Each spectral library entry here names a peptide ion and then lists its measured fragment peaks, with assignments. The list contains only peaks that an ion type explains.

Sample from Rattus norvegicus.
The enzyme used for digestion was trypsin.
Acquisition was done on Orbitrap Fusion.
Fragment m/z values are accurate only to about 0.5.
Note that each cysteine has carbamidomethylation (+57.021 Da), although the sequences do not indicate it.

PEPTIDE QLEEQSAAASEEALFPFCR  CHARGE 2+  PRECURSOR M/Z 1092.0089
{175.0, 19} = y(1);{214.1, 22} = a(2);{224.1, 16} = b(2)-18;{225.1, 21} = b(2)-17;{242.2, 19} = b(2);{318.0, 13} = y(2)-17;
{353.3, 16} = b(3)-18;{354.1, 17} = b(3)-17;{371.2, 21} = b(3);{483.2, 18} = b(4)-17;{562.2, 21} = y(4)-17;{579.3, 100} = y(4);
{580.2, 23} = y(4) 13C;{726.3, 33} = y(5);{727.3, 14} = y(5) 13C;{839.4, 19} = y(6) or b(8)-18;{910.5, 27} = y(7);{1039.5, 22} = y(8);
{1255.6, 29} = y(10);{1256.6, 18} = y(10) 13C;{1326.6, 26} = y(11);{1327.6, 14} = y(11) 13C;{1397.6, 14} = y(12);{1398.7, 11} = y(12) 13C
Est. probability: 0.99